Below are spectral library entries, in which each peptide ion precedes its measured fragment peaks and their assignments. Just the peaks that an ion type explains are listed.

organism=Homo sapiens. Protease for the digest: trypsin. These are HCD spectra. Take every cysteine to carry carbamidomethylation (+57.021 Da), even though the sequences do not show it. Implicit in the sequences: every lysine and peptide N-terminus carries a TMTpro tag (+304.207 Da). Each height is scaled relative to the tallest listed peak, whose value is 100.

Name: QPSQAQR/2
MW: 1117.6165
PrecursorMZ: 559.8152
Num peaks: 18
158.092 18 y1-NH3
175.119 100 y1
286.150 16 y2-NH3
295.139 46 int. PSQ-H2O
303.177 55 y2
305.214 31 cleaved tag
313.150 18 int. PSQ
384.187 25 int. PSQA
405.277 18 a1
433.272 98 b1
502.272 10 y4
512.247 11 int. PSQAQ
550.808 11 precursor-H2O^2
617.357 11 b3
669.329 34 y6-NH3
686.355 85 y6
745.414 15 b4
816.451 17 b5
Reliability: 95%